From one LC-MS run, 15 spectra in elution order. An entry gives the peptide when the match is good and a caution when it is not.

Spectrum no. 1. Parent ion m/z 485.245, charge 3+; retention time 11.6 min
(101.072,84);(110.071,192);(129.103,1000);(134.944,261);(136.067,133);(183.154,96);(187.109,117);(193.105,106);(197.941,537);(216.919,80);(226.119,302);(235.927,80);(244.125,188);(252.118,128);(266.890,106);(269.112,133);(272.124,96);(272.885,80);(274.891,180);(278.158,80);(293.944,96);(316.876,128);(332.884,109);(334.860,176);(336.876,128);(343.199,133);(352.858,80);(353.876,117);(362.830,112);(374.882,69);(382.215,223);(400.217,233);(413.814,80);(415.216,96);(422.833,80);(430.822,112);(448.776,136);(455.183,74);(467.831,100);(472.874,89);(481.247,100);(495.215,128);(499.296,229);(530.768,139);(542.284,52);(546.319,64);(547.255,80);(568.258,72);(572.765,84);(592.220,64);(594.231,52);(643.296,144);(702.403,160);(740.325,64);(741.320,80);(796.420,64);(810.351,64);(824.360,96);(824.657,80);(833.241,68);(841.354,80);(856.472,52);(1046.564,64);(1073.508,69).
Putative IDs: {"GVKDVPTNNNHMK": "probable, 90%"}
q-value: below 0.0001; Organism: Corynebacterium glutamicum
Explained peaks:
imm(H) 110.071
a2 129.103
y2 278.158
internal VKD 343.199
b4-H2O 382.215
b4 400.217
y3 415.216
b5 499.296
y5 643.296
y6-NH3 740.325
y7-NH3 841.354

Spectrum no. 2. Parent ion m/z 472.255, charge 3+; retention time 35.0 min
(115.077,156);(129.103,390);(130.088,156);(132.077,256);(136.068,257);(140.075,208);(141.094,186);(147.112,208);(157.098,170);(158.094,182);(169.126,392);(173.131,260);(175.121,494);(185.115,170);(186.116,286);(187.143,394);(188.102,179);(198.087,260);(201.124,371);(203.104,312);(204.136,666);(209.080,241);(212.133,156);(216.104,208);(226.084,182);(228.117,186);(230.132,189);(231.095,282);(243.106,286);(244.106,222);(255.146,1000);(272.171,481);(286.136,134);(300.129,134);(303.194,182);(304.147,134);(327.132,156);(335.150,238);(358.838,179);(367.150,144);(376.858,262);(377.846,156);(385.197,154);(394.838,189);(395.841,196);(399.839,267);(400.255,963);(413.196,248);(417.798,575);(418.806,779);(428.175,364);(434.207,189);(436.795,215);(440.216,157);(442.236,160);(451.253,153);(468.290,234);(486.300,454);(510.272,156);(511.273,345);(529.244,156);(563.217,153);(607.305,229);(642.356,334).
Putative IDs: {"TENTITINQPVGK": "probable, 90%"}
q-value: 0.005; Organism: Corynebacterium glutamicum
Explained peaks:
y1-H2O 129.103
y1-NH3 130.088
y1 147.112
a2 203.104
y2 204.136
b2 231.095
b3-H2O 327.132
y4 400.255
b4-H2O 428.175
y6 642.356

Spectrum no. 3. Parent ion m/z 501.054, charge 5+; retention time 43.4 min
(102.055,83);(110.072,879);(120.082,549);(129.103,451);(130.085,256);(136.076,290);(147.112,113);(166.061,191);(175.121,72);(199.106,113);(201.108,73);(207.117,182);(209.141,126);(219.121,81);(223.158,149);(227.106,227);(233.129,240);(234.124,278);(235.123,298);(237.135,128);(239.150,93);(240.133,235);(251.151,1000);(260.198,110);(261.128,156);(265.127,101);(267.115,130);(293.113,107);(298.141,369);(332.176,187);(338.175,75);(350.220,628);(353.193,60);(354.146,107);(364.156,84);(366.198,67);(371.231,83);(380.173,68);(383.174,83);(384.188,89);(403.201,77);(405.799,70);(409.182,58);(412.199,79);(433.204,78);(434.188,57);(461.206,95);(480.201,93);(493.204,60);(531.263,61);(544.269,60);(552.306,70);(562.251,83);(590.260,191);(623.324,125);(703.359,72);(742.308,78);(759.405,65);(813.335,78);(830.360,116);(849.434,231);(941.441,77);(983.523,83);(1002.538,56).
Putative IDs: {"LHVFSGSEHPYAAQKPEAYEIK": "probable, 90%"}
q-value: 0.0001; Organism: Corynebacterium glutamicum
Explained peaks:
imm(E) 102.055
imm(H) 110.072
imm(F) 120.082
y1-H2O 129.103
y1-NH3 130.085
imm(Y) 136.076
y1 147.112
internal HV-CO 209.141
a2 223.158
internal HV 237.135
b2 251.151
y2 260.198
internal YE 293.113
internal PEA 298.141
b3 350.220
y3-H2O 371.231
internal PYAA 403.201
internal PEAY 461.206
y4 552.306
b6-H2O 623.324
y7 849.434

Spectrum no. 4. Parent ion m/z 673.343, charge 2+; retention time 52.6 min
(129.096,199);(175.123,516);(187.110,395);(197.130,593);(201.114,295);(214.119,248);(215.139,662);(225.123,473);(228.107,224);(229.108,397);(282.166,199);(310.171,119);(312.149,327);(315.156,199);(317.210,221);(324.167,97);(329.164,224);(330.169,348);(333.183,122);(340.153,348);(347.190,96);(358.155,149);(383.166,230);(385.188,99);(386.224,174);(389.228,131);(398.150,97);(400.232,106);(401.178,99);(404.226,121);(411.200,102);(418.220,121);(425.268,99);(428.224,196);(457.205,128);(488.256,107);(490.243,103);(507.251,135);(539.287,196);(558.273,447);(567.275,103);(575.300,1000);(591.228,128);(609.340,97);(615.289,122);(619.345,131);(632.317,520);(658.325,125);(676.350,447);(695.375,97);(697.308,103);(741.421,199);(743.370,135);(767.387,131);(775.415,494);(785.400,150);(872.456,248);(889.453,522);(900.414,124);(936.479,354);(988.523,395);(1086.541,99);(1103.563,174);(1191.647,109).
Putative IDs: {"ELDVNVTPMTAR": "secure, 99%"}
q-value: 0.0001; Organism: Corynebacterium glutamicum
Explained peaks:
a2 215.139
b2-H2O 225.123
a3 330.169
b3-H2O 340.153
b3 358.155
y5-NH3 558.273
y5 575.300
y6-H2O 658.325
y6 676.350
y7 775.415
y8 889.453
y9 988.523
y10-NH3 1086.541
y10 1103.563

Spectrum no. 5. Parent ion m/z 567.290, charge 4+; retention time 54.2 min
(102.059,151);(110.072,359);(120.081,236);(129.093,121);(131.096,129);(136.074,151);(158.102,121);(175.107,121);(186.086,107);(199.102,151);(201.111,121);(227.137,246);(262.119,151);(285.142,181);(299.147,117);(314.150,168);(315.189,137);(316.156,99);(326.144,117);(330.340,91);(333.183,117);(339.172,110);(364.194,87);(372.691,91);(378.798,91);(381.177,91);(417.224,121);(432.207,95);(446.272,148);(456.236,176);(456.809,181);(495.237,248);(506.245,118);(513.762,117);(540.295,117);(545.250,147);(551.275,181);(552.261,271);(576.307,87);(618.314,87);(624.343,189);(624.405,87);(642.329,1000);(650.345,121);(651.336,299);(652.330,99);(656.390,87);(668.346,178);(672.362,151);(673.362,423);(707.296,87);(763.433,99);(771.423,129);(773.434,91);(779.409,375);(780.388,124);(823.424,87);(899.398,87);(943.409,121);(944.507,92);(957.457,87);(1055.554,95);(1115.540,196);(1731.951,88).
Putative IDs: {"QVFHGVVEDSIYIHPQGQGR": "probable, 90%"}
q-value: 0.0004; Organism: Corynebacterium glutamicum
Explained peaks:
imm(H) 110.072
imm(F) 120.081
imm(Y) 136.074
b5++ 285.142
y4 417.224
b4-NH3 495.237
b9++ 506.245
b5-H2O 551.275
b5-NH3 552.261
y10-NH3++ 576.307
y6 642.329
b6-H2O 650.345
b6-NH3 651.336
b6 668.346
y9 1055.554

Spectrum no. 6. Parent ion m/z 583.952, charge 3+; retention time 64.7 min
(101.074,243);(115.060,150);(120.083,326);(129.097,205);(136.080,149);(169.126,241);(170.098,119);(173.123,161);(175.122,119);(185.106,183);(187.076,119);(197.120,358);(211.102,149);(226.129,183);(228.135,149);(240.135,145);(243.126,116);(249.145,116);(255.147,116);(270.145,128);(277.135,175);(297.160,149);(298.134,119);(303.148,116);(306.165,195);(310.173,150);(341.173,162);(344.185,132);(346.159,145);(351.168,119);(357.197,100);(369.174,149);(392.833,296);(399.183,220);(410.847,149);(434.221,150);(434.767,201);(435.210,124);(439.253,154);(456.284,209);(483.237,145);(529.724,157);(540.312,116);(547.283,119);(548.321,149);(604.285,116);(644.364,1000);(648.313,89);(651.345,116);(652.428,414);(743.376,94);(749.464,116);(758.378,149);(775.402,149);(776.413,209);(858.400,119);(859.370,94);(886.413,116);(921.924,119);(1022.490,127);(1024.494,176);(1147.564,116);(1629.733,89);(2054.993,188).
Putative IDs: {"QVSAAFEGGQMPLQMR": "probable, 90%"}
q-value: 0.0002; Organism: Corynebacterium glutamicum
Explained peaks:
imm(F) 120.083
y1 175.122
b2 228.135
b3-H2O 297.160
y2 306.165
b4-NH3 369.174
y3 434.221
y5 644.364
y6-NH3 758.378
y6 775.402

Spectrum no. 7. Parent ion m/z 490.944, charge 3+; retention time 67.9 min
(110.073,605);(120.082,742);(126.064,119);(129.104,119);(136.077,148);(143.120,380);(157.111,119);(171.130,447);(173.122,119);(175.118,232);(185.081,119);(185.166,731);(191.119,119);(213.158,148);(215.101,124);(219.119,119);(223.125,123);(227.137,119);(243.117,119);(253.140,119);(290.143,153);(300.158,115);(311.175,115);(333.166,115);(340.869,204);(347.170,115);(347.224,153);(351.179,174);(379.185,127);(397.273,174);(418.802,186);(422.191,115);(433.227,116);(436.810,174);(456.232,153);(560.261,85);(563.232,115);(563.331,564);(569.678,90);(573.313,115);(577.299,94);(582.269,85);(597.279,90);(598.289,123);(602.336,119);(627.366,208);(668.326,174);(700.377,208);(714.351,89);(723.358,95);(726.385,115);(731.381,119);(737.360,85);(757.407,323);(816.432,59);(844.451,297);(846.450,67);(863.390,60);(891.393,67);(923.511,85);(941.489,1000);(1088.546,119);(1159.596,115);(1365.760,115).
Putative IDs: {"IVVAFPSGHAFAVR": "secure, 99%"}
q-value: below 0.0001; Organism: Corynebacterium glutamicum
Explained peaks:
imm(H) 110.073
imm(F) 120.082
y1 175.118
a2 185.166
b2 213.158
y5 563.331
internal PSGHAF 597.279
y6 700.377
y7 757.407
y8 844.451
y9 941.489
y10 1088.546
y11 1159.596

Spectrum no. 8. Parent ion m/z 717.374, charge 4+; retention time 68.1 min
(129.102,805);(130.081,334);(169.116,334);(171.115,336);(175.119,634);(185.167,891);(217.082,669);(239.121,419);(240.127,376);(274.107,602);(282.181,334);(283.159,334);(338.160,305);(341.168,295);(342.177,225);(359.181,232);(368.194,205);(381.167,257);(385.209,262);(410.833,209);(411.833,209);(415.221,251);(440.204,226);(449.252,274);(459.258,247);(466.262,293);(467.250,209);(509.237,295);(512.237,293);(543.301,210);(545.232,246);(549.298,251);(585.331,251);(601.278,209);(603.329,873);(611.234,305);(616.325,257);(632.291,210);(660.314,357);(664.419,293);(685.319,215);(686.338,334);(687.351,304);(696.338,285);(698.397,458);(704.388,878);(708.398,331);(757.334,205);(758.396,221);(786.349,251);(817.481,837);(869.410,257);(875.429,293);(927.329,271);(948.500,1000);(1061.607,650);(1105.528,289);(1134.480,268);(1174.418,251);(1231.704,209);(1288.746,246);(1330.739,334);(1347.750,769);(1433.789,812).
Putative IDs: {"IVSEGINSYKQETEGGILMITHYKR": "probable, 90%"}
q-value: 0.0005; Organism: Corynebacterium glutamicum
Explained peaks:
y1 175.119
a2 185.167
internal SEG 274.107
b3-H2O 282.181
y3-NH3 449.252
y4-H2O 585.331
y4 603.329
y5-NH3 687.351
y5 704.388
y6 817.481
y7 948.500
y8 1061.607
y10 1231.704
y11 1288.746

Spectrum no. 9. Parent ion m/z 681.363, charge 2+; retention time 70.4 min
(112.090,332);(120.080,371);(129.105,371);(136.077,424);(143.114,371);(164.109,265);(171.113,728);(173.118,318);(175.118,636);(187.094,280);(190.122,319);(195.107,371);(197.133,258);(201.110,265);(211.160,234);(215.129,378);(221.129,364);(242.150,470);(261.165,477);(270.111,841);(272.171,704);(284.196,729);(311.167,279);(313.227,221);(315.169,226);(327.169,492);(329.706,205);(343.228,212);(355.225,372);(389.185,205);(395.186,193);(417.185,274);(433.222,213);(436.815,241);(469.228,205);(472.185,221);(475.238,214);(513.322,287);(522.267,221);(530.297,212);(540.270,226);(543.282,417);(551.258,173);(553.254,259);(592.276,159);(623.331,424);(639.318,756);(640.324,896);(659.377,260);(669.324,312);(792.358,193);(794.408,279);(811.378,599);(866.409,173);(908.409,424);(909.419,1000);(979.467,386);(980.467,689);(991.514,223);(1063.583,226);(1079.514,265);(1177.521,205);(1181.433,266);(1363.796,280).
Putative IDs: {"GILVAPGDFYGPR": "secure, 99%"}
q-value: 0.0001; Organism: Corynebacterium glutamicum
Explained peaks:
imm(F) 120.080
imm(Y) 136.077
b2 171.113
y1 175.118
y2 272.171
b3 284.196
y4-NH3 475.238
y5 639.318
y7 811.378
y8 908.409
y9 979.467

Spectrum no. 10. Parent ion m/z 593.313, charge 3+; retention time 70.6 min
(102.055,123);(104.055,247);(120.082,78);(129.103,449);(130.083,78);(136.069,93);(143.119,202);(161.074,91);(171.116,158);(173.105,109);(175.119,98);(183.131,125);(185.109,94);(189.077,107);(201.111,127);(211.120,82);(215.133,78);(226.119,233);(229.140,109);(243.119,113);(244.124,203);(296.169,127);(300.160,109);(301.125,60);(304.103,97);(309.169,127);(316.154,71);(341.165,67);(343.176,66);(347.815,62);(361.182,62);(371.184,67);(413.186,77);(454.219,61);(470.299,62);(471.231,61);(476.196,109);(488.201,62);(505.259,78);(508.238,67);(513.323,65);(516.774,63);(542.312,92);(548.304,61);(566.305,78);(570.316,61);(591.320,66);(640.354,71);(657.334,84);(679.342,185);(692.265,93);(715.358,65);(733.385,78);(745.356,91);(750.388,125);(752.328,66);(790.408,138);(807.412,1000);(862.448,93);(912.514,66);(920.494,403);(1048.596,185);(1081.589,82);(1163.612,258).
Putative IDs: {"MGIEALDKIGANGSFVR": "probable, 90%"}
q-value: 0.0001; Organism: Corynebacterium glutamicum
Explained peaks:
imm(E) 102.055
imm(M) 104.055
imm(F) 120.082
a2 161.074
y1 175.119
b4-H2O 413.186
internal LDKI 470.299
y6 679.342
y7 750.388
y8 807.412
y9 920.494
y10 1048.596
y11 1163.612

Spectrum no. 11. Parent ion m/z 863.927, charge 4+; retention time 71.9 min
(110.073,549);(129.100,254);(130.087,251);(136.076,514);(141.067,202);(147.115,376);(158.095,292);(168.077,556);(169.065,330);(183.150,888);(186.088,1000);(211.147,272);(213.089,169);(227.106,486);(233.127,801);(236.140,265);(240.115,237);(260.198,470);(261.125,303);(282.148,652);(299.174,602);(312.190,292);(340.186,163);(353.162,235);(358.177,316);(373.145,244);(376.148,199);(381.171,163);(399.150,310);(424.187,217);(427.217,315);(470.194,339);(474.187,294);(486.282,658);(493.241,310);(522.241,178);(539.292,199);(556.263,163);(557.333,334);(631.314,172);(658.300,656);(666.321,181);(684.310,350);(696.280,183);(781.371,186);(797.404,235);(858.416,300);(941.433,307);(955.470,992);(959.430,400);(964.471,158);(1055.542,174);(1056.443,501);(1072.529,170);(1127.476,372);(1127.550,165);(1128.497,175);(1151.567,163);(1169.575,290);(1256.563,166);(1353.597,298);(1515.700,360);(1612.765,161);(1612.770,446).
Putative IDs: {"QGIPITDEQLEKDPYLPPYYHPGEDAPEIK": "probable, 90%"}
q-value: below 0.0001; Organism: Corynebacterium glutamicum
Explained peaks:
imm(H) 110.073
y1-NH3 130.087
imm(Y) 136.076
y1 147.115
a2 158.095
b2-H2O 168.077
b2-NH3 169.065
b2 186.088
y2 260.198
b3-NH3 282.148
b3 299.174
internal PEI 340.186
internal PPY 358.177
internal PYY 424.187
internal PGEDA 470.194
internal TDEQ 474.187
internal PITDE 556.263
y5 557.333
internal PPYYH 658.300
y8 858.416
y9 955.470
b9-H2O 964.471
precursor+++ 1151.567
y13 1515.700
y14 1612.765

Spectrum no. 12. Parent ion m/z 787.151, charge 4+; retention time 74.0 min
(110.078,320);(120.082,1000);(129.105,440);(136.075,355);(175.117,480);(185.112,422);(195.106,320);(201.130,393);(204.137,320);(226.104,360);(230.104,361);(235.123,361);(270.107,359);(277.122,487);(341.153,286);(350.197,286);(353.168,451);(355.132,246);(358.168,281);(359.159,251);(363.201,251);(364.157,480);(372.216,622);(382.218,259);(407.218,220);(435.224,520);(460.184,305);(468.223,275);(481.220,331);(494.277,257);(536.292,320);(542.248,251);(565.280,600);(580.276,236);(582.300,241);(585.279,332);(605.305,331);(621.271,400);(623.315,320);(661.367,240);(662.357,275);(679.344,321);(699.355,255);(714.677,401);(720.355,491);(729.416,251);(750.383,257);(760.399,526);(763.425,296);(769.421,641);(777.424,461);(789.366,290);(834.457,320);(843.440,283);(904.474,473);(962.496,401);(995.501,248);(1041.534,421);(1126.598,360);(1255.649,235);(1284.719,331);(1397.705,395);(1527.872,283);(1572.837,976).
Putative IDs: {"GKEGAFVAANDISFEVLPGTTHAIVGESGSGK": "uncertain, 60%"}
Explained peaks:
imm(F) 120.082
y2 204.137
b9-H2O++ 407.218
y5 435.224
y15++ 699.355
y8 720.355
b8 760.399
y10 904.474
y11 1041.534
y15 1397.705

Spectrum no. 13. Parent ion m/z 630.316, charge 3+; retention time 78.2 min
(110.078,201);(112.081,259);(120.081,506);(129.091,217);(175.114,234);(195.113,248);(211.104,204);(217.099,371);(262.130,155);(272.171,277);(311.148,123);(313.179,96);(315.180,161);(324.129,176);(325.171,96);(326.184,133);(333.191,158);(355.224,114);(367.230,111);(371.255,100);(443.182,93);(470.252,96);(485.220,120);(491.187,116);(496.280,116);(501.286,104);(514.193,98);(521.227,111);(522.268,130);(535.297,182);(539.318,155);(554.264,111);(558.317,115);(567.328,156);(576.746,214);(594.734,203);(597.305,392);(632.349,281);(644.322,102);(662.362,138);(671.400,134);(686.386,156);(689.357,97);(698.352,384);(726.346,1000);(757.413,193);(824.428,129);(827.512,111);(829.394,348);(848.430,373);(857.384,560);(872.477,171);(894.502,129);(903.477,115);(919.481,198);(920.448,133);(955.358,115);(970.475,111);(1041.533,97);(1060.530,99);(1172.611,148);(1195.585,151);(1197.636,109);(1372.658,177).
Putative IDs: {"(pyro)-QRDTLEMIASENFVPR": "probable, 90%"}
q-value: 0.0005; Organism: Corynebacterium glutamicum
Explained peaks:
imm(F) 120.081
y2 272.171
y4-NH3 501.286
b5 597.305
y5 632.349
a6 698.352
b6 726.346
a7 829.394
y7 848.430
b7 857.384
y8 919.481
b8 970.475

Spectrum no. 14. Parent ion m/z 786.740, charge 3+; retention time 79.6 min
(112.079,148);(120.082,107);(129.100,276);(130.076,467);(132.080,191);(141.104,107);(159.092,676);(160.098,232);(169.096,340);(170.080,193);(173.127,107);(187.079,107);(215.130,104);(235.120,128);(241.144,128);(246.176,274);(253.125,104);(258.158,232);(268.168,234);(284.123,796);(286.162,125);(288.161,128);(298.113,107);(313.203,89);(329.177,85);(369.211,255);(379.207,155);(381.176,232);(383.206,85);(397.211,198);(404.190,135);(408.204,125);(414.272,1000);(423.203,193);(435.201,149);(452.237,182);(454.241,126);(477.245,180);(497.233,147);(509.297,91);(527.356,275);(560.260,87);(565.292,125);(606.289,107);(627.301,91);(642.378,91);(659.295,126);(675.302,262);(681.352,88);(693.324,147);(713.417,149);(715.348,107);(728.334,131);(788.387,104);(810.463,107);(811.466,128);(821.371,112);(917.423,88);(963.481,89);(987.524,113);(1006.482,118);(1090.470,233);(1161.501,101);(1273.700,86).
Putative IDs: {"WVAPHELESLEWAPADIPAVK": "probable, 90%"}
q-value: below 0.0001; Organism: Corynebacterium glutamicum
Explained peaks:
imm(W) 159.092
y2 246.176
a2 258.158
internal PAD 284.123
b7-H2O++ 408.204
y4 414.272
b4 454.241
internal PHEL 477.245
y5 527.356
internal PADIPA 565.292
internal PHELE 606.289
y6 642.378
y7 713.417
y8 810.463

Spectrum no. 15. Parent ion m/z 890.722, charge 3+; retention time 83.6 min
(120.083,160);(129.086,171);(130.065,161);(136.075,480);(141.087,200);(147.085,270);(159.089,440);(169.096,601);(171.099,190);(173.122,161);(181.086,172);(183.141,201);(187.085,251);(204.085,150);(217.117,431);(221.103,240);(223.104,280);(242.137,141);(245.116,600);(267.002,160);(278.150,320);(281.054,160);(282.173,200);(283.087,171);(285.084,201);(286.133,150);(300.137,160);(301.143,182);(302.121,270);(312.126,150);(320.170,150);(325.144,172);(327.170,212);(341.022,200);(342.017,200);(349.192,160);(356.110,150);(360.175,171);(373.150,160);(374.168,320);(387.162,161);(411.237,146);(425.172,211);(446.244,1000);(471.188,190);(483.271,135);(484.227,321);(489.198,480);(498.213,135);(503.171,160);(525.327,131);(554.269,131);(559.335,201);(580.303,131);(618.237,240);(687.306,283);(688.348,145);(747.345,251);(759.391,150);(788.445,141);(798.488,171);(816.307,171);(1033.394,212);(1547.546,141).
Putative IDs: {"GLDPFEDEESYQEAWDAELPAMK": "uncertain, 60%"}
Explained peaks:
imm(F) 120.083
imm(Y) 136.075
imm(W) 159.089
y2 278.150
y3 349.192
y4 446.244
y5 559.335

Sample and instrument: The material is from Corynebacterium glutamicum ATCC 13032. Cells disrupted by bead beating; soluble proteins digested in solution with trypsin; ultrafiltered through a 10 kDa filter; nanoLC-MS/MS shotgun (DDA) and SWATH-MS on a TripleTOF 6600. Sample conditions: strain: ATCC 13032; genotype: wild type; material: cells; medium: glucose minimal medium; time: late exponential phase; treatment: regular iron; dose: 36 µM iron. Peptides were produced with trypsin as the protease. These spectra were measured on TripleTOF 6600.